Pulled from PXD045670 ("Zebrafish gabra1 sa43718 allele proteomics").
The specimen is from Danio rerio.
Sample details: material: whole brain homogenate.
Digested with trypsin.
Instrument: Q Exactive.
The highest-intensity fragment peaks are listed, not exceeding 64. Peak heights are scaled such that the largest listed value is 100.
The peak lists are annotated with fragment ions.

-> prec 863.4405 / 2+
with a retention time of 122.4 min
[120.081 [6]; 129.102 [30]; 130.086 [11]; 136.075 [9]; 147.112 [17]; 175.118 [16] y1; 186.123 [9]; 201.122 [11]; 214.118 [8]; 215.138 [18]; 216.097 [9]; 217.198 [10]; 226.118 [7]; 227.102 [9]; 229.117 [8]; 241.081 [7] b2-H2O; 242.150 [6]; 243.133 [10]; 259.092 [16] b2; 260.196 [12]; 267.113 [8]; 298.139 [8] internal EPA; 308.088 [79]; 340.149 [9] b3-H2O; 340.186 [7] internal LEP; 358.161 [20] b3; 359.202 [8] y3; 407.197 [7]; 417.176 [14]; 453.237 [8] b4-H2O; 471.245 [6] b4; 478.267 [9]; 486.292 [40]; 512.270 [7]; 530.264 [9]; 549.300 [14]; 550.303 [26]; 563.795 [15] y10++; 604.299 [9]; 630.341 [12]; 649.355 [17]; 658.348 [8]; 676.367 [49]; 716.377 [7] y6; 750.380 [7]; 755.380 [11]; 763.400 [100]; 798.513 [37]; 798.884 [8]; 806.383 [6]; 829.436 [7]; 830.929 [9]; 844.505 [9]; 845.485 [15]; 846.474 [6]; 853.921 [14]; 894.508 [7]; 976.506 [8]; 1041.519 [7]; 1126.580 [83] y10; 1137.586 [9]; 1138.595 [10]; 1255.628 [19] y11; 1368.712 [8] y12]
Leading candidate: EEVLEPAELDNKPSR
Certainty: 99%
Modified residues: none
Molecular formula: C73H120N20O28
Calculated monoisotopic mass: 1724.8581 Da
Precursor mass error: +4.8 ppm
Explained intensity: 24%
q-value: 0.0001
Protein: Huntingtin (htt, A0A8M3AIT6)
Species: Danio rerio
Neutral mass: 1724.866 Da
Residues whose order the peaks leave open: P6-L9, D10-K12, P13-S14